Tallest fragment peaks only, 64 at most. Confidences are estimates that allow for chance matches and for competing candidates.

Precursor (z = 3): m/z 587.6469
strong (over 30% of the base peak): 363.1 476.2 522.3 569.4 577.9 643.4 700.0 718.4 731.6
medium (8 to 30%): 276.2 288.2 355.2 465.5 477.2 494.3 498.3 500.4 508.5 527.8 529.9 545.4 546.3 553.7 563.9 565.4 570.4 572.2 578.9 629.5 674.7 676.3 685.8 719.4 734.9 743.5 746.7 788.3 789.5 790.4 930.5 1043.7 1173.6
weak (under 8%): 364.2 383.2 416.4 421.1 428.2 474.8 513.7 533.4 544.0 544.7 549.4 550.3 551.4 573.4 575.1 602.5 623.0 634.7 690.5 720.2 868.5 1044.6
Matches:
- GE(+14.02)VLDRDMIELISTR (likely, 75%)
Measured neutral mass: 1759.919 Da
Fragment matches: {"643.4": "b11++", "476.2": "y4", "577.9": "b10-H2O++", "363.1": "y3", "700.0": "b12++", "718.4": "y6", "522.3": "b9++", "731.6": "y12++", "674.7": "y11++", "1043.7": "b9", "743.5": "b13++", "465.5": "b8++", "572.2": "y5-NH3", "719.4": "y6 iso1", "276.2": "y2", "930.5": "b8", "477.2": "y4 iso1", "364.2": "y3 iso1", "1044.6": "b9 iso1", "416.4": "y7++"}

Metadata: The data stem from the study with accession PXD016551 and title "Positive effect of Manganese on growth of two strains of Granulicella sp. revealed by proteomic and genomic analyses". The sample material stems from Granulicella sp. Sample conditions: strain: WH15; genome: CP042596; material: cells (cytosolic protein extract); time: day 4 of growth; medium: PSYL5 medium. Protein cleavage by trypsin. Acquired on LTQ Orbitrap Velos with CID. MS2 resolution: low (0.5 m/z tolerance).